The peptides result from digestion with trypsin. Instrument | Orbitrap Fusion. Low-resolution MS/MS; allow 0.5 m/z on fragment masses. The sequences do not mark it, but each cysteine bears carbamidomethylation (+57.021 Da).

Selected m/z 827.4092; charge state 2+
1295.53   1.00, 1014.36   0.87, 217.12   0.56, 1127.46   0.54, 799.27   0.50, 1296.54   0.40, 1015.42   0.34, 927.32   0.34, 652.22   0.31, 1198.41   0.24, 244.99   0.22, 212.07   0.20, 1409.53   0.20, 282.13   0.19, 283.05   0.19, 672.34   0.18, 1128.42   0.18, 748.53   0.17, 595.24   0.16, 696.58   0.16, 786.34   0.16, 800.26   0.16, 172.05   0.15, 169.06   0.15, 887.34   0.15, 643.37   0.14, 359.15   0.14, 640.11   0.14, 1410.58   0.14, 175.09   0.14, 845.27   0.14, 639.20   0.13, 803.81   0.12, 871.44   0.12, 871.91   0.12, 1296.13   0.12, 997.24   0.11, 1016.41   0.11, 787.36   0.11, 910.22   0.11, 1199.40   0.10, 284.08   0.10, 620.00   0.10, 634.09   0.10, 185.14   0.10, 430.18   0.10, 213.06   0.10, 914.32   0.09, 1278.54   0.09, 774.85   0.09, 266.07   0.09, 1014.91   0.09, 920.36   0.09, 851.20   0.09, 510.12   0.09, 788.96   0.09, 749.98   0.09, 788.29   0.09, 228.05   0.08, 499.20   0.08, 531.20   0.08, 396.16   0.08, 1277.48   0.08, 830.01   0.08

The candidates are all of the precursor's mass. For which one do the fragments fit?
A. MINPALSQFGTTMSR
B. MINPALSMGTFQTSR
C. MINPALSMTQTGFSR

MINPALSQFGTTMSR, labeled A.

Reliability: 99%
Labelled peaks:
175.09 y1
595.24 y5
652.22 y6
799.27 y7
927.32 y8
1014.36 y9
1127.46 y10
1198.41 y11
1295.53 y12
1409.53 y13
244.99 b2
359.15 b3
640.11 b6
1277.48 y12-H2O
1278.54 y12-NH3
510.12 b5-NH3
217.12 a2
499.20 a5
800.26 y7 isotope
1128.42 y10 isotope
1199.40 y11 isotope
1410.58 y13 isotope